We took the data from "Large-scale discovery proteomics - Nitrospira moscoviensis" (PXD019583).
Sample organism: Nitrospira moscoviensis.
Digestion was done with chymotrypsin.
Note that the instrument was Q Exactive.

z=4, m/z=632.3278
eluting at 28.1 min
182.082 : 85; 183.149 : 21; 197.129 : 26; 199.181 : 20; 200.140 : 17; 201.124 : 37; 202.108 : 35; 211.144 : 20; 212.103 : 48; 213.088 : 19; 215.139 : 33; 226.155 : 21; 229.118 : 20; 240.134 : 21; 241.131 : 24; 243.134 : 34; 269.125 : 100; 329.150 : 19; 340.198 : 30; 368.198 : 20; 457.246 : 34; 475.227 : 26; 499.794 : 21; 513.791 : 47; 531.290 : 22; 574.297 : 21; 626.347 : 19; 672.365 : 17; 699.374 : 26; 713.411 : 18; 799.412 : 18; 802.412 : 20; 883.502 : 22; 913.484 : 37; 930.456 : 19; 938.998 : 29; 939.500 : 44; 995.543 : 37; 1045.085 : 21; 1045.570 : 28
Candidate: AGTKRQAAEILEEEAKRANMFY
Match probability: 0.90
Formula: C109H176N32O35S
Calculated monoisotopic mass: 2525.2697 Da
Precursor error: +4.9 ppm
Explained intensity: 32%
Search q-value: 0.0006
Protein match: Small ribosomal subunit protein uS2 (rpsB, A0A0K2GB56)
Observed mass: 2525.282 Da
Order not shown by the fragments: A1-A7, A8-E9, L11-E13, E14-A15, K16-M20
Interpreted peaks:
182.082  y1
212.103  b3-18
329.150  y2
340.198  b4-18
457.246  b9^2+
513.791  b10^2+
626.347  b12-17^2+
699.374  b13^2+
713.411  b7
799.412  b15^2+
913.484  b9